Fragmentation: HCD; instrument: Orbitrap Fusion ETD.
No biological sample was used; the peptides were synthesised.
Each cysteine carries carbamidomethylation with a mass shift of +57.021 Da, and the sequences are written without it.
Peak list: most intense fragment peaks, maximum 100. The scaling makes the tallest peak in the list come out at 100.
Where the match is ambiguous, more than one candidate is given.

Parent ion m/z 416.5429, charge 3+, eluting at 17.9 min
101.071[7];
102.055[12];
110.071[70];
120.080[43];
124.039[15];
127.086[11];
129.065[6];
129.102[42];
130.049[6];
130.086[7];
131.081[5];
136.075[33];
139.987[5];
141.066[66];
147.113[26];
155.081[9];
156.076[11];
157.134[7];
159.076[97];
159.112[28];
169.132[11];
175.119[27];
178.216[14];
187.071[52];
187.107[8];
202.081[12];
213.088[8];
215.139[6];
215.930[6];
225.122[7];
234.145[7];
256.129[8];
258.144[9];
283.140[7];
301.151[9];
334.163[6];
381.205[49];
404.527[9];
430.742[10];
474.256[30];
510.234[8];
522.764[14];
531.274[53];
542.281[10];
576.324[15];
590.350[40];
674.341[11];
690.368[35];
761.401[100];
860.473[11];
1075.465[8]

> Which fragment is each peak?
102.055 is immonium E, 129.102 is y1-H2O, 130.086 is y1-NH3, 147.113 is y1, 159.076 is a2, 159.112 is internal SV-CO, 187.071 is b2, 187.107 is internal SV, 202.081 is internal NS, 234.145 is y2, 258.144 is internal SVA, 283.140 is internal NSV-H2O, 301.151 is internal NSV, 381.205 is y6 2+, 430.742 is y7 2+, 474.256 is y8 2+, 522.764 is y9-NH3 2+, 531.274 is y9 2+, 576.324 is y4, 690.368 is y5, 761.401 is y6, 860.473 is y7

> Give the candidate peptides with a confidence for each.
GENSVANWRSK
Estimated confidence: confident

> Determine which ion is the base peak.
The peak at m/z 761.401 belongs to y6, i.e. the last 6 residues (ANWRSK), charge 1+.